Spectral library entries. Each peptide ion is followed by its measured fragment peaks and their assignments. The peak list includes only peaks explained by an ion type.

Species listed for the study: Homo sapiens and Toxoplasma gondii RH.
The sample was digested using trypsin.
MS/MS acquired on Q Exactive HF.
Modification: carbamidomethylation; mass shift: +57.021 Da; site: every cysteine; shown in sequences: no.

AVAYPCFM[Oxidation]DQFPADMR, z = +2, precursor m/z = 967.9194
<pre>
pk 136.076 20 (immonium Y)
pk 143.118 16 (a2)
pk 171.113 38 (b2)
pk 175.120 17 (y1)
pk 242.151 59 (b3)
pk 306.160 112 (y2)
pk 405.159 12 (int. PCF)
pk 552.198 21 (int. PCFM[Oxidation])
pk 572.253 14 (y5-NH3)
pk 589.278 178 (y5)
pk 667.221 29 (int. PCFM[Oxidation]D)
pk 718.335 26 (y6-H2O)
pk 733.811 67 (y12-CH4SO²⁺)
pk 736.345 94 (y6)
pk 765.812 68 (y12²⁺)
pk 847.369 81 (y7-NH3)
pk 864.401 199 (y7)
pk 979.432 148 (y8)
pk 1062.471 158 (y9-CH4SO)
pk 1273.540 84 (y10)
pk 1369.569 160 (y11-CH4SO)
pk 1466.629 999 (y12-CH4SO)
pk 1530.608 168 (y12)
</pre>
Probability correct: 0.99

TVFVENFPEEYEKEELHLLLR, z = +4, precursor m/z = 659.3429
<pre>
pk 120.081 49 (immonium F)
pk 136.076 13 (immonium Y)
pk 173.129 71 (a2)
pk 175.120 14 (y1)
pk 201.124 31 (b2)
pk 219.150 49 (int. VF-CO)
pk 226.082 12 (int. EN-H2O)
pk 244.093 13 (int. EN)
pk 247.146 15 (int. VF)
pk 348.191 17 (b3)
pk 356.145 15 (int. PEE)
pk 401.287 19 (y3)
pk 490.230 22 (int. FVEN)
pk 514.370 33 (y4)
pk 519.207 13 (int. PEEY)
pk 575.843 12 (y9²⁺)
pk 599.985 152 (y14³⁺)
pk 651.428 76 (y5)
pk 721.908 53 (y11²⁺)
pk 764.510 66 (y6)
pk 777.419 35 (y12-H2O²⁺)
pk 786.422 111 (y12²⁺)
pk 850.948 92 (y13²⁺)
pk 890.475 55 (y14-H2O²⁺)
pk 893.558 96 (y7)
pk 899.474 999 (y14²⁺)
pk 934.466 30 (b8)
pk 973.008 131 (y15²⁺)
pk 1005.579 50 (y8-NH3)
pk 1022.596 184 (y8)
pk 1086.033 150 (y17-NH3²⁺)
pk 1094.546 169 (y17²⁺)
pk 1150.689 173 (y9)
pk 1442.794 126 (y11)
pk 1797.938 264 (y14)
</pre>
Probability correct: 0.99